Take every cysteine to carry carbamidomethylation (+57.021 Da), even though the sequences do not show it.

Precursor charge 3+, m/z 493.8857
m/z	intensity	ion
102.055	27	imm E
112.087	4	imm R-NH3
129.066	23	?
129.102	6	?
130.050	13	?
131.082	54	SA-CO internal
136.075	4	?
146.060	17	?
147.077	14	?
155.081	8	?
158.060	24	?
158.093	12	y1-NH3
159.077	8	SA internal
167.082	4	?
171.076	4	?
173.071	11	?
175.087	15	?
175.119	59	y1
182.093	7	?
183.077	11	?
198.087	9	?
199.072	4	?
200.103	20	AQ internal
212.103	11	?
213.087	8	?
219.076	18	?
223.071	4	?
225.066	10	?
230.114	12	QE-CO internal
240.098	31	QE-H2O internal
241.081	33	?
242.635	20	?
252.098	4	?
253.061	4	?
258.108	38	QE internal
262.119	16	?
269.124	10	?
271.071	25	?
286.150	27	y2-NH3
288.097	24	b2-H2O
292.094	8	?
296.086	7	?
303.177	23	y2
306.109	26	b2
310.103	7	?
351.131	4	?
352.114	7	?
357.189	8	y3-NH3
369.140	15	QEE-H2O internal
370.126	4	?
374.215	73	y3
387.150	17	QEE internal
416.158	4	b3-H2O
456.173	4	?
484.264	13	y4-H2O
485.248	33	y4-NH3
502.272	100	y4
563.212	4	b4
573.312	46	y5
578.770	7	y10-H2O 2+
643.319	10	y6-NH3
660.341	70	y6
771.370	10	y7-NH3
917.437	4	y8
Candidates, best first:
* SW(diox)QEEQSAQAQR [fairly confident]
Mass error: -2.2 ppm | Intensity explained: 67% | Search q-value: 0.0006 | Species: Homo sapiens | Order taken from the database: S1-W2, Q3-E4, E5-Q6

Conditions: Organism(s): Homo sapiens. The sample: strain: Flp-In T-REx HEK293; material: cell lysate; genotype: stable expression of EGFP-CALCOCO1; treatment: bait: EGFP-CALCOCO1; extract: GFP immunoprecipitate. enzyme=trypsin. Spectra from Q Exactive, fragmentation method HCD.